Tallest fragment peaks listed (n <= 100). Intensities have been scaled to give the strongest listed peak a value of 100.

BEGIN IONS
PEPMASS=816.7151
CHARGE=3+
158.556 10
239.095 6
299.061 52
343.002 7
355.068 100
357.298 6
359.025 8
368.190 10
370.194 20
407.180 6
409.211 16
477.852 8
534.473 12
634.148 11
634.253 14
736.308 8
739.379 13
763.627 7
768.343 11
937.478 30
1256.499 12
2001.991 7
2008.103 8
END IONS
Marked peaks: 739.379 [y7], 370.194 [y7 2+], 937.478 [y9 +PT], 368.190 [b4-H2O]
Peptide candidates:
  AKADPDC(+57.02)SNGQPQAAPTPGAPQNR	low, 60%
Observed mass: 2447.123 Da

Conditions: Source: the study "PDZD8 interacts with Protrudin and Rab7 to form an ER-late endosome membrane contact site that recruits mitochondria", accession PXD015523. This one is from Homo sapiens. Recorded for this sample: strain: HCT116; material: cells; treatment: DSP crosslinking; extract: immunoprecipitation, on-bead tryptic digest. Cleavage enzyme: trypsin. Source instrument: Q Exactive Plus. Fragments with a clear isotope pattern were recalculated as singly charged ions.